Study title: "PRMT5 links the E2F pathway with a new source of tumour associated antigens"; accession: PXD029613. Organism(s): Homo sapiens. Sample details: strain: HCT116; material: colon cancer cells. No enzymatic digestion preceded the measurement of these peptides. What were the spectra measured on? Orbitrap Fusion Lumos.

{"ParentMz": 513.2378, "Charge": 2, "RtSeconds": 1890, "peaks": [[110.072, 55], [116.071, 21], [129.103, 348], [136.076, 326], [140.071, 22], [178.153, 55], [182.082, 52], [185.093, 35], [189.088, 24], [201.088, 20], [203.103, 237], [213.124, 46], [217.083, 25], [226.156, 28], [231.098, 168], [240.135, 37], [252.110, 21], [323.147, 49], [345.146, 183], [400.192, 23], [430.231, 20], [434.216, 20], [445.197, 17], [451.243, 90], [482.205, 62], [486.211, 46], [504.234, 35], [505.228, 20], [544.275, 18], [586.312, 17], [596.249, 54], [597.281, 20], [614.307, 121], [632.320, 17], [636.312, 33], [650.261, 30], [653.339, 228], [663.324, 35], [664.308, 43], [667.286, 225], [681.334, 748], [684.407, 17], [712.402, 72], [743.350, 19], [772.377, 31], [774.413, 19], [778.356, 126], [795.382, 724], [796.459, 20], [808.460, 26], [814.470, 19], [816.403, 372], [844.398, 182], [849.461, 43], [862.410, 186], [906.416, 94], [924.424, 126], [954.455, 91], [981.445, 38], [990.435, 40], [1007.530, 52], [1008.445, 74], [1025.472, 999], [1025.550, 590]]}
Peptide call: TEKANHYY (prob. 0.99)
Matched intensity: 70%; Bonds covered: 7 of 7; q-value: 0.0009; Source protein: Integrator complex subunit 11 (INTS11, Q5TA45); Location: 272-279; Taxon: Homo sapiens; Observed mass: 1024.461 Da
Labelled peaks: immonium H at 110.072, immonium Y at 136.076, y1 at 182.082, a2 at 203.103, b2 at 231.098, internal NH at 252.110, internal ANH at 323.147, y2 at 345.146, b4 at 430.231, internal KANH at 451.243, y3 at 482.205, internal ANHY at 486.211, prec-18^2+ at 504.234, b5 at 544.275, y4 at 596.249, y5-17 at 650.261, a6 at 653.339, b6-18 at 663.324, b6-17 at 664.308, y5 at 667.286, b6 at 681.334, y6-17 at 778.356, y6 at 795.382, a7 at 816.403, b7 at 844.398, y7-18 at 906.416, y7 at 924.424, prec at 1025.472